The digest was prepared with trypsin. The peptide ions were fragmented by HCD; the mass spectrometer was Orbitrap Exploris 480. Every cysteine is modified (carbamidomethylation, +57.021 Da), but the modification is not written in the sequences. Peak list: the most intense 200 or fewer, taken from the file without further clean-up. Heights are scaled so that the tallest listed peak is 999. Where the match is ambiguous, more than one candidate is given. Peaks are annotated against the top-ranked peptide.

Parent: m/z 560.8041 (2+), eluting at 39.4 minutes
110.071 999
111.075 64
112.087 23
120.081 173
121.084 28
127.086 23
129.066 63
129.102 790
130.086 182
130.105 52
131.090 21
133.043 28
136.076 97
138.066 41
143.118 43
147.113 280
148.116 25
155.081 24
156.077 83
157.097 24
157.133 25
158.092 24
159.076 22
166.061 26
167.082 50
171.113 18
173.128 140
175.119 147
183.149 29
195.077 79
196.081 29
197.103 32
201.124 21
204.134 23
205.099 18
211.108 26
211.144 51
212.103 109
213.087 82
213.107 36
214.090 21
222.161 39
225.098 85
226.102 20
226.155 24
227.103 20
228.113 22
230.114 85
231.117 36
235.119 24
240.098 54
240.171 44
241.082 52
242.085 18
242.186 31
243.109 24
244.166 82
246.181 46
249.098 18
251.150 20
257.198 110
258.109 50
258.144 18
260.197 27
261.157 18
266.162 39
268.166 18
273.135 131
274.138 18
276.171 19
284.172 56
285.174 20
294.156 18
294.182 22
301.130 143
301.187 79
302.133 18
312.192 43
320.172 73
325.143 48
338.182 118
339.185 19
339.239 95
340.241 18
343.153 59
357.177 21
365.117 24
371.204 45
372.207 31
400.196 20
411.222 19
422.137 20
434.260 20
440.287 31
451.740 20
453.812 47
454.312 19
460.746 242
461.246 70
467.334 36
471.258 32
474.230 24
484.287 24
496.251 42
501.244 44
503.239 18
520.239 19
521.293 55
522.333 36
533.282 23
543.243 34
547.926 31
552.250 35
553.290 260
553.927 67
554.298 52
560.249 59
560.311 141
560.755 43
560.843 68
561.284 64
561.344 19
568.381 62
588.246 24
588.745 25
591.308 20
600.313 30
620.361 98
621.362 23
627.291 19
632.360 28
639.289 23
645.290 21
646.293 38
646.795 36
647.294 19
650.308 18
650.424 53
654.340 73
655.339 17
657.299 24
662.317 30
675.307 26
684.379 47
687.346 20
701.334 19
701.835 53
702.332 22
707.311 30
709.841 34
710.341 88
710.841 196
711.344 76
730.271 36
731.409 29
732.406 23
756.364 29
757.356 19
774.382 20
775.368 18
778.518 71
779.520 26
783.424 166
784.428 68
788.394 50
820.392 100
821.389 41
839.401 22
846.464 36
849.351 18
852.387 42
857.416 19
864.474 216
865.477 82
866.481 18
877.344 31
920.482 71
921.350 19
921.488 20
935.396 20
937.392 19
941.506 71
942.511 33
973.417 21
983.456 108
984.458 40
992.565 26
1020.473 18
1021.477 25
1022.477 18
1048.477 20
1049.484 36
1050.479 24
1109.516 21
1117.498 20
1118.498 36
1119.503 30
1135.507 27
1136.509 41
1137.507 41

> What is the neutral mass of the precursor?
It comes to 1119.594 Da, via (m/z − 1.00728) × 2.

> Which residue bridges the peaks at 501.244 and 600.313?
Observed 99.069, residue mass 99.068, matched to valine (V).

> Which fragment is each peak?
147.113 [y1 +K]; 246.181 [y2 +V]; 434.260 [y4 +ST]; 521.293 [y5 +S]; 620.361 [y6 +V]; 783.424 [y7 +Y]; 920.482 [y8 +H]; 460.746 [y8++]; 201.124 [b2 +SI]; 338.182 [b3 +H]; 501.244 [b4 +Y]; 600.313 [b5 +V]; 687.346 [b6 +S]; 774.382 [b7 +S]; 129.102 [y1-H2O]; 130.086 [y1-NH3]; 451.740 [y8-H2O++]; 320.172 [b3-H2O]; 756.364 [b7-H2O]; 857.416 [b8-H2O]; 173.128 [a2]; 274.138 [int(VSS)]; 400.196 [int(HYV)]; 110.071 [Imm-H]; 136.076 [Imm-Y]; 111.075 [Imm-H 13C]; 130.105 [y1-H2O 13C]; 131.090 [y1-NH3 13C]; 148.116 [y1 13C]; 339.185 [b3 13C]; 461.246 [y8++ 13C]; 621.362 [y6 13C]; 784.428 [y7 13C]; 921.488 [y8 13C]

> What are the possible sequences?
SIHYVSSTVK
Est. probability: 99%

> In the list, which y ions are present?
y1, y2, y4, y5, y6, y7 and y8.

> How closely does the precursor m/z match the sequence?
Compared with the calculated m/z (560.8035), the error amounts to +1.1 ppm.

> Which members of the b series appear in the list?
b2, b3, b4, b5, b6 and b7.

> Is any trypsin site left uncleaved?
No, none.